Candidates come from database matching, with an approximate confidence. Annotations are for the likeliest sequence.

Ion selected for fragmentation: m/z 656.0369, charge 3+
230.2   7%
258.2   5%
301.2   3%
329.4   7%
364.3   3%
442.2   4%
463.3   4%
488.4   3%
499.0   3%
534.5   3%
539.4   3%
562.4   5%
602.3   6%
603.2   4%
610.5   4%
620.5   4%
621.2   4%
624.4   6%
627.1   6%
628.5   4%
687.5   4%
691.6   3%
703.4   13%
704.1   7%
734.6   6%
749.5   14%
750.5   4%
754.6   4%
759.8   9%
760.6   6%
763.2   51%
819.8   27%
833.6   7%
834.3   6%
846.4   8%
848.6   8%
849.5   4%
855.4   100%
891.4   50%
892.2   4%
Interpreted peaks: y(12)++ = 627.1; y(14)++ +SQ = 734.6; y(15)++ +G = 763.2; y(16)++ +I = 819.8; y(17)++ +A = 855.4; b(2) +[Carbamidomethyl]-SI = 258.2; b(4) +AI = 442.2; a(2) = 230.2; a(3) = 301.2
Sequences that fit:
* [Carbamidomethyl]-SIAIGSQPVLTVGTTHISK - 0.35

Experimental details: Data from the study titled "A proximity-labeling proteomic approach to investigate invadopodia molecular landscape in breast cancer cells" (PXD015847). Biological source: Homo sapiens. Conditions of this sample: strain: MDA-MB-231; material: cells; extract: avidin pulldown of biotinylated proteins. For digestion, trypsin was used. Acquired on LTQ Orbitrap Velos. MS2 resolution: low (0.5 m/z tolerance).